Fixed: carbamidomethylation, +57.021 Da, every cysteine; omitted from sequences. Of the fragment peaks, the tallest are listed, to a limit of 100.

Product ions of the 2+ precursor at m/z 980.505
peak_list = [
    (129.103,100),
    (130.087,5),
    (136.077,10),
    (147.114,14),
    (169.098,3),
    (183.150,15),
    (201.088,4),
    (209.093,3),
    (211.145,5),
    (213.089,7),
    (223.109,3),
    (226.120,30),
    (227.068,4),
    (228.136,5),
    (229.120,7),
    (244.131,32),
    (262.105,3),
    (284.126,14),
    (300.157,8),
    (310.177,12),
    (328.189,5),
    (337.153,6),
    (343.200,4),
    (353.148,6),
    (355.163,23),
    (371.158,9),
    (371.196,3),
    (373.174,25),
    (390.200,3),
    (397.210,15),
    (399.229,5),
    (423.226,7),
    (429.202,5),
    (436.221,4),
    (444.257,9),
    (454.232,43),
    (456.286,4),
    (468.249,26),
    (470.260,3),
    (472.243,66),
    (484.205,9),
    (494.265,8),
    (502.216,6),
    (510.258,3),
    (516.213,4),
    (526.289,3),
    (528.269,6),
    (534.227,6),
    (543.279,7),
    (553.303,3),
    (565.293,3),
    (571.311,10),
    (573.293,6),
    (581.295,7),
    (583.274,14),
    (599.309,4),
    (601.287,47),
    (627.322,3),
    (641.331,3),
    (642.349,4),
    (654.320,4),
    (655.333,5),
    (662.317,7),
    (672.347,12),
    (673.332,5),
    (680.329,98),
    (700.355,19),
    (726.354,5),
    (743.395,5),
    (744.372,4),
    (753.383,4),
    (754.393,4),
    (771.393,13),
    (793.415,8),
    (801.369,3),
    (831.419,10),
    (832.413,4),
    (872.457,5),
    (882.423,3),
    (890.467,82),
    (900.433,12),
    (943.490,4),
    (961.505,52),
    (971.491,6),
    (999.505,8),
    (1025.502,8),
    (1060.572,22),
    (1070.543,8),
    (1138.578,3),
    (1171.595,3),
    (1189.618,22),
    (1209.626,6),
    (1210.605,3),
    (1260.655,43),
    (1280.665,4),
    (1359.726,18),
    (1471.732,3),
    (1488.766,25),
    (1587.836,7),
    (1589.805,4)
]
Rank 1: (ac)-SDKVEVAEVAPLPDASYK
Est. probability: 99%
Modified residues: acetylation on the N-terminus; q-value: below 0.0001; Protein match: Uncharacterized protein (CAALFM_C102650WA, A0A1D8PCU5); Organism: Candida albicans; Stretches of unproven order: S1-K3
Ion assignments:
y1-H2O+ 129.10
y1-NH3+ 130.09
imm. Y 136.08
y1+ 147.11
internal AP 169.10
internal PL-CO 183.15
internal AE 201.09
internal PL 211.15
internal PD 213.09
b2-H2O+ 227.07
internal VE 229.12
internal DK 244.13
internal PDA 284.13
internal EVA 300.16
y2+ 310.18
internal VEV 328.19
internal DKV 343.20
b3-H2O+ 355.16
internal PDAS 371.16
internal AEVA 371.20
b3+ 373.17
y3+ 397.21
internal VEVA 399.23
internal PLPD 423.23
internal EVAE 429.20
b4-H2O+ 454.23
internal KVEV 456.29
y4+ 468.25
b4+ 472.24
internal PLPDA 494.27
a5+ 573.29
internal PLPDAS 581.30
y5+ 583.27
b5+ 601.29
y6-H2O+ 662.32
y6+ 680.33
b6+ 700.36
a7+ 743.40
b7-H2O+ 753.38
b7+ 771.39
y7+ 793.42
y8-H2O+ 872.46
b8-H2O+ 882.42
y8+ 890.47
b8+ 900.43
y9-H2O+ 943.49
y9+ 961.51
parent-H2O++ 971.49
b9+ 999.51
y10+ 1060.57
b10+ 1070.54
y11+ 1189.62
y12+ 1260.66
y13+ 1359.73
y14-NH3+ 1471.73
y14+ 1488.77
y15+ 1587.84

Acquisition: Sample species: Candida albicans. Conditions of this sample: material: isolated mitochondria; extract: FASP trypsin digest. The protease used was trypsin. MS/MS on LTQ Orbitrap Elite, fragmentation by HCD.